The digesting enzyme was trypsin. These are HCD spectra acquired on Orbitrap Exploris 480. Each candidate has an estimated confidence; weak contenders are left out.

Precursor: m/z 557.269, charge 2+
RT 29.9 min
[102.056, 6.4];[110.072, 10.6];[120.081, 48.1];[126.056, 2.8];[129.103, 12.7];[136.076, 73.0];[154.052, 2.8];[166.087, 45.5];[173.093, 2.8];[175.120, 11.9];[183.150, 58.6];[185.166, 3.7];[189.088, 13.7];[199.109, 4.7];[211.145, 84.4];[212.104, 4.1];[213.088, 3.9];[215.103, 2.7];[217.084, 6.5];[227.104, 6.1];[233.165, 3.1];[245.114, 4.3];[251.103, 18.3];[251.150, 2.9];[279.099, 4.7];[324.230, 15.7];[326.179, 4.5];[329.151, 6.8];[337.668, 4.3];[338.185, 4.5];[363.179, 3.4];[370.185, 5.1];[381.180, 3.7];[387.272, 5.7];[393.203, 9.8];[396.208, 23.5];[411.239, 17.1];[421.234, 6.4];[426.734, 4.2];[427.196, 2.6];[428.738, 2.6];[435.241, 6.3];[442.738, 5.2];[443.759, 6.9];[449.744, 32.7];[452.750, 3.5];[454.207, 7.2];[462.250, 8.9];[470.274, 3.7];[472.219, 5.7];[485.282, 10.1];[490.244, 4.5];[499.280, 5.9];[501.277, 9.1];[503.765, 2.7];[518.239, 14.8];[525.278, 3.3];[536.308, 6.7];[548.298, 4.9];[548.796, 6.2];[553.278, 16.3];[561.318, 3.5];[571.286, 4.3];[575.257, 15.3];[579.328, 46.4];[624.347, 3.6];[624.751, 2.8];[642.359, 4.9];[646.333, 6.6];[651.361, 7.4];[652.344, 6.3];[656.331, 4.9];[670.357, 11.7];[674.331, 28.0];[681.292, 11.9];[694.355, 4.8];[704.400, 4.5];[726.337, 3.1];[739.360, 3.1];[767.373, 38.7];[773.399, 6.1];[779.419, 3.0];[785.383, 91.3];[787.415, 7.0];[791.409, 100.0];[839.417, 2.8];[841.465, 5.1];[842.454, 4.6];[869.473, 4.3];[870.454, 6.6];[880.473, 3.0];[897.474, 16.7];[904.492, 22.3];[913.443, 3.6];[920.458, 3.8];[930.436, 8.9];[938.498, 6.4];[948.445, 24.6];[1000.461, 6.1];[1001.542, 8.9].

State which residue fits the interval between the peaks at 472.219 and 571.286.
Peak-to-peak difference 99.067; matches valine (V), residue mass 99.068.

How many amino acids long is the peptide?
The peptide has 9 residues.

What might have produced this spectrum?
EADRVVDYF [secure, 99%]

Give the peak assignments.
166.087 is y1 +F, 329.151 is y2 +Y, 913.443 is y7, 472.219 is b4, 571.286 is b5 +V, 670.357 is b6 +V, 785.383 is b7 +D, 948.445 is b8 +Y, 454.207 is b4-H2O, 553.278 is b5-H2O, 652.344 is b6-H2O, 767.373 is b7-H2O, 930.436 is b8-H2O, 102.056 is a1, 173.093 is a2, 642.359 is a6, 920.458 is a8, 470.274 is DRVV internal, 120.081 is immonium F, 136.076 is immonium Y

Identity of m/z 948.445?
What appears at m/z 948.445 is b8, namely the first 8 residues (EADRVVDY), charge 1+.

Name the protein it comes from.
Methyl-accepting chemotaxis protein (MCP) signalling domain-containing protein (SAMN02745219_00169, A0A1M6AJB6, Desulfofundulus thermosubterraneus), residues 38 to 46.